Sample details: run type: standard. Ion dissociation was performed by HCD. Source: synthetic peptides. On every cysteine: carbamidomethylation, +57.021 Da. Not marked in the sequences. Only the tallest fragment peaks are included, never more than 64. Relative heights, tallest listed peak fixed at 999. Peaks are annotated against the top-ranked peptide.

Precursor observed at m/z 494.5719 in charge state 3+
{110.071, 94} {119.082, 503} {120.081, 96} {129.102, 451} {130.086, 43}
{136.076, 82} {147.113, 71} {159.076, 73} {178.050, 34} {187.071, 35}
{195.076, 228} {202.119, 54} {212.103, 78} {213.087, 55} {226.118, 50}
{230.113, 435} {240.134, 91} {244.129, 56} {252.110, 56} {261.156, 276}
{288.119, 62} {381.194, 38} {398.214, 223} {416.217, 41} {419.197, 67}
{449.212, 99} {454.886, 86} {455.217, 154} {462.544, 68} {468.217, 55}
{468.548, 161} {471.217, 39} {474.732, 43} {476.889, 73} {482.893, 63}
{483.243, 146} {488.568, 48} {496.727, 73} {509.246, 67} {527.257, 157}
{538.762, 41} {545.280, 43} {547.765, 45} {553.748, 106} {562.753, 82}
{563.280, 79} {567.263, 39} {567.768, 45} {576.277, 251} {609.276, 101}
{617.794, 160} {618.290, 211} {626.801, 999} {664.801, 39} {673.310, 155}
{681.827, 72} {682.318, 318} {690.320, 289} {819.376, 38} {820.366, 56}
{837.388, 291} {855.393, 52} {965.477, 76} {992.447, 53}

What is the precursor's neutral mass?
By the relation M = (m/z − 1.00728) × 3, M is 1480.694 Da.

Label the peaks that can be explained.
[(147.113, "y1"), (261.156, "y2"), (398.214, "y3"), (527.257, "y4"), (690.320, "y5"), (837.388, "y6"), (419.197, "y6++"), (965.477, "y7"), (483.243, "y7++"), (547.765, "y8++"), (576.277, "y9++"), (626.801, "y10++"), (230.113, "b2"), (129.102, "y1-H2O"), (130.086, "y1-NH3"), (244.129, "y2-NH3"), (509.246, "y4-H2O"), (819.376, "y6-H2O"), (820.366, "y6-NH3"), (474.732, "y7-NH3++"), (538.762, "y8-H2O++"), (567.768, "y9-NH3++"), (617.794, "y10-H2O++"), (618.290, "y10-NH3++"), (681.827, "y11-H2O++"), (682.318, "y11-NH3++"), (212.103, "b2-H2O"), (213.087, "b2-NH3"), (202.119, "a2"), (488.568, "prec-H2O+++"), (159.076, "int(TG)"), (187.071, "int(GE)"), (252.110, "int(HN)"), (288.119, "int(TGE)"), (416.217, "int(TGEK)"), (110.071, "imm H"), (120.081, "imm F"), (136.076, "imm Y")]

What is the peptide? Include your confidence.
* TQTGEKFYEHNK	0.99

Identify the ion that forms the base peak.
The ion at m/z 626.801 is y10++, corresponding to the last 10 residues (TGEKFYEHNK), charge 2+.

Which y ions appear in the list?
y1, y2, y3, y4, y5, y6, y7, y8, y9 and y10.

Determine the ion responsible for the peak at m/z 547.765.
m/z 547.765 is y8++: the last 8 residues (EKFYEHNK), charge 2+.